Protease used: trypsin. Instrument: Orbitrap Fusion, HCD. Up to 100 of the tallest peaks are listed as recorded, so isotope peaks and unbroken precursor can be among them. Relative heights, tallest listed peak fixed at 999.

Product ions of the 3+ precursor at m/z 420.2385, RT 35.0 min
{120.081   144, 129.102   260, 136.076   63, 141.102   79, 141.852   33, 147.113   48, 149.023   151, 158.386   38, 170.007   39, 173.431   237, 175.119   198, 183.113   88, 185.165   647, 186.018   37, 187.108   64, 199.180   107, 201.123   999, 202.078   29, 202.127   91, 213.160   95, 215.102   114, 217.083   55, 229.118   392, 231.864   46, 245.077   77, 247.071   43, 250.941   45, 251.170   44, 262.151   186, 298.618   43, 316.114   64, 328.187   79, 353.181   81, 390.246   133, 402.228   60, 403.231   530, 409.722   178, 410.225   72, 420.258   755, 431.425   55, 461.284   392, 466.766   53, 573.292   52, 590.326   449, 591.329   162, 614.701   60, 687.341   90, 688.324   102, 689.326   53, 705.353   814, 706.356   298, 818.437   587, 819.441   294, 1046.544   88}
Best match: LVDLLDEAKSR, probability 99%
Chemical formula: C54H95N15O19
Precursor error: +0.6 ppm
Intensity explained: 69%
Cleavages seen: 9 of 10
Measured neutral mass: 1257.694 Da
Order not fixed by the main ion series: L1-V2
Ions assigned:
ion	m/z
y1 +R	175.12
y2 +S	262.15
y3 +K	390.25
y4 +A	461.28
y5 +E	590.33
y6 +D	705.35
y6(2+)	353.18
y7 +L	818.44
y7(2+)	409.72
y9 +DL	1046.54
b2 +LV	213.16
b3 +D	328.19
y6-H2O	687.34
y6-NH3	688.32
a2	185.17
internal VD-CO	187.11
internal DL-CO	201.12
internal VD	215.10
internal DE-CO	217.08
internal DL	229.12
internal DE	245.08
internal DEA	316.11
internal DL-CO M+1	202.13
y7(2+) M+1	410.23
y5 M+1	591.33
y6-NH3 M+1	689.33
y6 M+1	706.36
y7 M+1	819.44